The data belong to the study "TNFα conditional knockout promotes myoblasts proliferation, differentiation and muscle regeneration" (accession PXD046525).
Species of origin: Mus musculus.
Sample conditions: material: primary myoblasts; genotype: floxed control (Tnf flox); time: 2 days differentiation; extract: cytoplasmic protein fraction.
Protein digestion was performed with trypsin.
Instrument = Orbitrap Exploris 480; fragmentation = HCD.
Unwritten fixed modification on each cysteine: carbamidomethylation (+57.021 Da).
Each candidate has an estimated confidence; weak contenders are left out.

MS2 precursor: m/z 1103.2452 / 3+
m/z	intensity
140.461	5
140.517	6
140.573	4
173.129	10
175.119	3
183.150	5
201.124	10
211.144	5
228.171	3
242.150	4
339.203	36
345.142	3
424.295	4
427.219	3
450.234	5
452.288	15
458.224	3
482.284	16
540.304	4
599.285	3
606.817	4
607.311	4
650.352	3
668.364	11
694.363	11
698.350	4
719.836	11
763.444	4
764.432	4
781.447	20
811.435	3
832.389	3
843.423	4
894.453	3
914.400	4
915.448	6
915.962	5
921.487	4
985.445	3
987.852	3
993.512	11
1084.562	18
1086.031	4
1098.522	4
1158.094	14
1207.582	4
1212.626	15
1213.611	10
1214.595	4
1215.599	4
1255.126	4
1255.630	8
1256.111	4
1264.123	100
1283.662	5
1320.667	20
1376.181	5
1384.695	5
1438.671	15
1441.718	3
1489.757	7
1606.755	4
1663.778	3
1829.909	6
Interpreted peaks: 175.119 y1, 482.284 y4, 694.363 y6, 921.487 y8, 1212.626 y11, 606.817 y11^2, 1283.662 y12, 843.423 y16^2, 1829.909 y18, 915.448 y18^2, 1084.562 y22^2, 1158.094 y23^2, 1215.599 y24^2, 1264.123 y25^2, 1320.667 y26^2, 1384.695 y27^2, 1489.757 y29^2, 201.124 b2, 427.219 b4, 540.304 b5, 668.364 b6, 781.447 b7, 993.512 b9, 1255.126 y25-18^2, 1255.630 y25-17^2, 1376.181 y27-17^2, 650.352 b6-18, 763.444 b7-18, 764.432 b7-17, 173.129 a2, 183.150 int PL-28, 211.144 int PL, 242.150 int LQ, 339.203 int PLQ, 452.288 int PLQL, 599.285 int PDFPAA
Peptide call: SLEPLQLPDFPAAVSGPSAFAPGHNIPDHGLR 90%
PTMs: none | Formula: C150H227N41O44 | Mass error: +10.6 ppm | Share of listed intensity explained: 76% | Bonds covered: 17 of 31 | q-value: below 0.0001 | From protein: Mitochondrial antiviral-signaling protein (Mavs, Q8VCF0) | Species: Mus musculus | Measured neutral mass: 3306.714 Da | Residues whose order the peaks leave open: S1-L2, P11-V14, S15-G16, P17-F20, P22-H24, N25-I26, P27-D28, H29-L31